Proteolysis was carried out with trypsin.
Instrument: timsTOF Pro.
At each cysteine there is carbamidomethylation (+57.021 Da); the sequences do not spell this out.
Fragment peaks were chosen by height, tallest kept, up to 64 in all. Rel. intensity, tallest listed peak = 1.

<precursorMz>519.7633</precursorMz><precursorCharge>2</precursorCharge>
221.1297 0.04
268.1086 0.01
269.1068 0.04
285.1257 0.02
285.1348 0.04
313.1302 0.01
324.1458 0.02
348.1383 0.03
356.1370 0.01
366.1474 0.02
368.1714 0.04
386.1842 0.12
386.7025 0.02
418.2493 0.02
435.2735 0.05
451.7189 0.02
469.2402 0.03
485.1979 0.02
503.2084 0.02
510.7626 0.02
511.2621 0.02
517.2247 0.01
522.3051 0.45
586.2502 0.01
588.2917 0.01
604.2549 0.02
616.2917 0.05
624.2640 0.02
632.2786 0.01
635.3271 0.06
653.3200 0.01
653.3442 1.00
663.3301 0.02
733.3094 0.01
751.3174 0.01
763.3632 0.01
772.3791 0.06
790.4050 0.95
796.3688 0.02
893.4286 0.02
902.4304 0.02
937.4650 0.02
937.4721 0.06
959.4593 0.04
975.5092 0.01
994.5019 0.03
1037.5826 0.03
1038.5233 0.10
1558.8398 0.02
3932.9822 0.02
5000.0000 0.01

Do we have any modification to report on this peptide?
Modifications to report: none.

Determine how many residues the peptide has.
Peptide length = 8 residues.

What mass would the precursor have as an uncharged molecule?
Applying (m/z − 1.00728) × 2 yields 1037.512 Da.

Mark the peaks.
y3 = 435.2735; y4 = 522.3051; y5 = 653.3442; y6 = 790.4050; y7 = 937.4721; y7^2+ = 469.2402; b3 = 386.1842; b4 = 517.2247; b5 = 604.2549; b6 = 751.3174; y3-NH3 = 418.2493; y5-H2O = 635.3271; y6-H2O^2+ = 386.7025; b3-H2O = 368.1714; b5-H2O = 586.2502; b6-H2O = 733.3094; a2 = 221.1297; precursor-H2O^2+ = 510.7626; precursor = 1038.5233; internal HM = 269.1068; internal FH = 285.1348; internal MSF-H2O = 348.1383; internal HMS = 356.1370; internal MSF = 366.1474; internal FHMS = 503.2084; precursor-H2O^2+ isotope = 511.2621

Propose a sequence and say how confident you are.
TFHMSFLR (99%)

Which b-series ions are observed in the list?
b3, b4, b5 and b6.